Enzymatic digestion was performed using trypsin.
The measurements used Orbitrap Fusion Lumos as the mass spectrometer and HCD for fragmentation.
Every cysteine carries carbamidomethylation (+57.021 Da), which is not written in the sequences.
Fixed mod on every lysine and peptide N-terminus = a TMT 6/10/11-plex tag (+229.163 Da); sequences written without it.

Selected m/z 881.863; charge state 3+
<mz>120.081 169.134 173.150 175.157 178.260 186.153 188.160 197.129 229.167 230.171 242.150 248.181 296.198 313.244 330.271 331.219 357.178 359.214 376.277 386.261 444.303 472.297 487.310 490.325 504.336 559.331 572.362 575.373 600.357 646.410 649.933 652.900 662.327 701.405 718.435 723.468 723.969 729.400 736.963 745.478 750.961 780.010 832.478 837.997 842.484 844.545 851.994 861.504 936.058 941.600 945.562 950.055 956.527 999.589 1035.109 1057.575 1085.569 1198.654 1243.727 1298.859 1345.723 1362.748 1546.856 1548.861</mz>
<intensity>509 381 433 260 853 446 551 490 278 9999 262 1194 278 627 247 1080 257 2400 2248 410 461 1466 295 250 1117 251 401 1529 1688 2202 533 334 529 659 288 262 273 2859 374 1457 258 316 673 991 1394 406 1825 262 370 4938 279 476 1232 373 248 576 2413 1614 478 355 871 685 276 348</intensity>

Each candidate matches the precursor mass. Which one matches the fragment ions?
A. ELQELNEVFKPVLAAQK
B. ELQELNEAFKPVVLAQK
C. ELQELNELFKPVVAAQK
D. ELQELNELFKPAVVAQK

Pick C, ELQELNELFKPVVAAQK.

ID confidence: 99%
Peak assignments: 120.081: imm(F), 169.134: internal-PV-CO, 197.129: internal-PV, 230.171: cleaved tag, 242.150: internal-LQ, 296.198: internal-PVV, 331.219: a1, 357.178: internal-ELN, 359.214: b1, 376.277: y1, 444.303: a2, 472.297: b2, 487.310: y2-NH3, 504.336: y2, 572.362: a3, 575.373: y3, 600.357: b3, 646.410: y4, 649.933: y8++, 701.405: a4, 723.468: y9++, 723.969: y9++ 13C, 729.400: b4, 745.478: y5, 780.010: y10++, 842.484: b5, 844.545: y6, 851.994: b10++, 941.600: y7, 950.055: b12++, 956.527: b6, 999.589: b13++, 1035.109: b14++, 1057.575: a7, 1085.569: b7, 1198.654: b8, 1298.859: y8, 1345.723: b9